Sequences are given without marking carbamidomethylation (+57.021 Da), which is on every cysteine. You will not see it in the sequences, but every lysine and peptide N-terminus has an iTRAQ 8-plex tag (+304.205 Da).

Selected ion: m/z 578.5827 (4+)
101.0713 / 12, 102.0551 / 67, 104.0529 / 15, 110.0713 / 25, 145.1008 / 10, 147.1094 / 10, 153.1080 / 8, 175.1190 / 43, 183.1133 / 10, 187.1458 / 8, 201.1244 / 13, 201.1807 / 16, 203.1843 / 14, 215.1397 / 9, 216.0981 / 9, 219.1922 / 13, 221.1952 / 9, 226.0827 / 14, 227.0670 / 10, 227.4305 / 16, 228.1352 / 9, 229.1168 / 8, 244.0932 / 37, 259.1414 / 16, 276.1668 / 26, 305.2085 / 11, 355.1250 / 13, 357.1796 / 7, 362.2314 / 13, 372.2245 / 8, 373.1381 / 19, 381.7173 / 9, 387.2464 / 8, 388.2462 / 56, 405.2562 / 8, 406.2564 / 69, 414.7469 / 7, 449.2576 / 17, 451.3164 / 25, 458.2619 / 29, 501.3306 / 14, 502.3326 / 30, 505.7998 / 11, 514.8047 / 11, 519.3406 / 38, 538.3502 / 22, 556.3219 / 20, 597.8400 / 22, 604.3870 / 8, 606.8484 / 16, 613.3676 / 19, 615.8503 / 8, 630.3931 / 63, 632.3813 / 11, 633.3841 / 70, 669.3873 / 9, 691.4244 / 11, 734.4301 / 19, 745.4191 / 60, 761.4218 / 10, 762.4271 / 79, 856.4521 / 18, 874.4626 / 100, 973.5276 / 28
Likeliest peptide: TVVSHSLTTLGIEMSK
How sure: 0.99
PTMs: only the fixed ones; Molecular formula: C87[13C]14H175N25[15N]2O31S; Monoisotopic mass: 2310.3078 Da; Mass error: -2.7 ppm; Matched intensity: 27%; Bond coverage: 10 of 15; Protein: Thymopoietin (TMPO, A0A452E7H8); Organism: Capra hircus; Observed mass: 2310.302 Da
Peak assignments:
102.0551  imm. E
104.0529  imm. M
110.0713  imm. H
305.2085  whole tag
406.2564  b1+
414.7469  b5++
449.2576  b6-H2O++
451.3164  y1+
458.2619  b6++
505.7998  b7-H2O++
514.8047  b7++
538.3502  y2+
556.3219  b8-H2O++
604.3870  b3+
606.8484  b9-H2O++
615.8503  b9++
669.3873  y3+
691.4244  b4+

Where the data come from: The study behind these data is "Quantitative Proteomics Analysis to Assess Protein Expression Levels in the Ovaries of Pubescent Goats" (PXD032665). Sample origin: Capra hircus. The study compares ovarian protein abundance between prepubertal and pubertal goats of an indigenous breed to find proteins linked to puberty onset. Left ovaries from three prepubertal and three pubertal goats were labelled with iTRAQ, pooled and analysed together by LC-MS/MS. The digest was prepared with trypsin. Measurements were performed with Q Exactive HF as the instrument.